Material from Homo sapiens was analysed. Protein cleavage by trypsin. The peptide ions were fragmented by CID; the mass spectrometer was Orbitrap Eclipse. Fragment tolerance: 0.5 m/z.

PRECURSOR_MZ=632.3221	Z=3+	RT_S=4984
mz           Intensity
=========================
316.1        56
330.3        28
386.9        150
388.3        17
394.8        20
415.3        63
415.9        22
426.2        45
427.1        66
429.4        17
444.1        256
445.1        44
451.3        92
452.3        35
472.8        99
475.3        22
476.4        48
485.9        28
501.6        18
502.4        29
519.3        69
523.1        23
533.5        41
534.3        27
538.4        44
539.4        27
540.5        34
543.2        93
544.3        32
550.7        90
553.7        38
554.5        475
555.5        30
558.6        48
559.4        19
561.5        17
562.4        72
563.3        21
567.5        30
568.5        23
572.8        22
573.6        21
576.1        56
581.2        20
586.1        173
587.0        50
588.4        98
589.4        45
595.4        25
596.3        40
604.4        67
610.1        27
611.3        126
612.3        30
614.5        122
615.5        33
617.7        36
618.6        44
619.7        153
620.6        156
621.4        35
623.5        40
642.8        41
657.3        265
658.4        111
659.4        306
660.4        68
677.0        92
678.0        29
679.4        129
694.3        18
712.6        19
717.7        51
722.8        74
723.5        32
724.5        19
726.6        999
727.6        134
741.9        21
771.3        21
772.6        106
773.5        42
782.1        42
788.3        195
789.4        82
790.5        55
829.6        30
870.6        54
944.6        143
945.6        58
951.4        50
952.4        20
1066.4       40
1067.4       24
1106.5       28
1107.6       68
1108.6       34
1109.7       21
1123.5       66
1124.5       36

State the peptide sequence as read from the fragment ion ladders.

The neutral mass calculated from the precursor m/z 632.3221 and charge 3+ is 1893.944 Da.

The y ions, taken from the C-terminus, build up from water plus a proton (19.018):
y2 316.1: +297.1 = perhaps C(+57.02) + H (order unknown)
y3 444.1: +128.0 = Q
y4 543.2: +99.1 = V
y5 657.3: +114.1 = N
y6 788.3: +131.0 = M
y7 951.4: +163.1 = Y
y8 1066.4: +115.0 = D
y9 1123.5: +57.1 = G
From the final y ion to the full peptide (MH+): 771.5 = a gap (residues unknown)

b series, N-terminal residue first, counted from a proton (1.007):
b2 475.3: +474.3 = perhaps A + V, or G + L/I, after taking off the terminal +304.21 (order unknown)
b3 588.4: +113.1 = L/I
b4 659.4: +71.0 = A
b5 772.6: +113.2 = L/I
b6 829.6: +57.0 = G
b7 944.6: +115.0 = D
b8 1107.6: +163.0 = Y

Partial sequence: [gap 474.3]LALGDYMNVQ[gap 297.1]. Any L could be I.

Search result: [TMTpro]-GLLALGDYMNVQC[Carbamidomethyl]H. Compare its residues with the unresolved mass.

- [TMTpro]-GL: calculated 474.313, observed 474.3
- C[Carbamidomethyl]H: calculated 297.090, observed 297.1
Peptide mass: 1893.940 Da (calculated).

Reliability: 0.99
Peak labels:
| m/z | ion |
|---|---|
| 316.1 | y_2 |
| 444.1 | y_3 |
| 543.2 | y_4 |
| 657.3 | y_5 |
| 788.3 | y_6 |
| 951.4 | y_7 |
| 1066.4 | y_8 |
| 1123.5 | y_9 |
| 475.3 | b_2 |
| 588.4 | b_3 |
| 659.4 | b_4 |
| 772.6 | b_5 |
| 386.9 | b_5²⁺ |
| 829.6 | b_6 |
| 944.6 | b_7 |
| 472.8 | b_7²⁺ |
| 1107.6 | b_8 |
| 554.5 | b_8²⁺ |
| 619.7 | b_9²⁺ |
| 677.0 | b_10²⁺ |
| 726.6 | b_11²⁺ |
| 426.2 | y_3-H2O |
| 771.3 | y_6-NH3 |
| 445.1 | y_3 iso1 |
| 544.3 | y_4 iso1 |
| 589.4 | b_3 iso1 |
| 658.4 | y_5 iso1 |
| 660.4 | b_4 iso1 |
| 773.5 | b_5 iso1 |
| 789.4 | y_6 iso1 |
| 945.6 | b_7 iso1 |
| 952.4 | y_7 iso1 |
| 1067.4 | y_8 iso1 |
| 1108.6 | b_8 iso1 |
| 1124.5 | y_9 iso1 |